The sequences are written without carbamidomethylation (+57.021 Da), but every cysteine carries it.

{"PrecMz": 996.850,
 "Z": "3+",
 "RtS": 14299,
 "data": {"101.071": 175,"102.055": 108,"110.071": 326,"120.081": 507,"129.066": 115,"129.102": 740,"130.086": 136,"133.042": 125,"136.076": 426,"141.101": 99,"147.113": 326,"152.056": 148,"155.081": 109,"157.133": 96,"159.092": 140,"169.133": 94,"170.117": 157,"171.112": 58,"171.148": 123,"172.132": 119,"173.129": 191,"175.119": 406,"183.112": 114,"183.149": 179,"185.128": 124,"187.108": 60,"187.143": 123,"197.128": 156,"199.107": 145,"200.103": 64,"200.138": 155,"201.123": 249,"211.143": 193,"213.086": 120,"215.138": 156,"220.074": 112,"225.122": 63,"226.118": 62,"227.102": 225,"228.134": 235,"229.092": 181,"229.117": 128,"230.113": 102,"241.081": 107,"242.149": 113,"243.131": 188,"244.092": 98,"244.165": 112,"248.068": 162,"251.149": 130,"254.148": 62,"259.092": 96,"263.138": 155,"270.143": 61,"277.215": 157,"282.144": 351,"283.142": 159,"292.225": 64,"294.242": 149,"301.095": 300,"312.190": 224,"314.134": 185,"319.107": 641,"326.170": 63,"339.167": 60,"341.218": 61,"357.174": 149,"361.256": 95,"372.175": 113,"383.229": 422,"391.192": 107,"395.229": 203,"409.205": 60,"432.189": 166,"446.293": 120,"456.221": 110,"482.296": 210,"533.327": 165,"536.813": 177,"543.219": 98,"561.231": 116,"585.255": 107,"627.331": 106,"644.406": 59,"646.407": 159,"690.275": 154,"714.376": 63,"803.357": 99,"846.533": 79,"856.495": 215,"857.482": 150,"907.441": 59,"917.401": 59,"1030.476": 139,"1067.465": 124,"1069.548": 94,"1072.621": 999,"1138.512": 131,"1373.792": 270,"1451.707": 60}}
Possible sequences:
- CSALEELNLENNNISTLPESLLSSLVK via the M+1 peak (confidence 85%)
- anything else (confidence 15%)
Modifications: only the fixed ones
Molecular formula: C127H215N33O47S
Calculated monoisotopic mass: 2986.5169 Da
Explained intensity: 39%
Cleavages seen: 15 of 26
Species: Homo sapiens
Precursor neutral mass: 2987.528 Da (M+1 peak)
Residues the ladder does not order: C1-S2, E10-I14, S15-L17, P18-E19, S20-L21, S24-V26
Peaks accounted for:
  102.06 imm(E)
  129.10 y1-H2O
  130.09 y1-NH3
  133.04 a1
  147.11 y1
  215.14 y4-NH3++
  220.07 a2
  248.07 b2
  301.10 b3-H2O
  312.19 int TLP
  314.13 int PES
  319.11 b3
  339.17 int ELN-H2O
  341.22 int LNL
  357.17 int ELN
  372.18 int LEE
  432.19 b4
  446.29 y4
  456.22 int NNNI
  533.33 y5
  536.81 y10++
  543.22 b5-H2O
  561.23 b5
  627.33 int PESLLS
  646.41 y6
  690.28 b6
  803.36 b7
  846.53 y8
  917.40 b8
  1030.48 b9
  1072.62 y10
  1373.79 y13

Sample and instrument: The sample material stems from Homo sapiens. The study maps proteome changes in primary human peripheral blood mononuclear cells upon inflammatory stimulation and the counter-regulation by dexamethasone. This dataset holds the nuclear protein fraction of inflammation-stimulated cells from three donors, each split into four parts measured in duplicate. Conditions of this sample: material: peripheral blood mononuclear cells; treatment: inflammatory stimulation; extract: nuclear proteins; method: Q Exactive LC-MS/MS. The peptides result from digestion with trypsin. The method of fragmentation was HCD.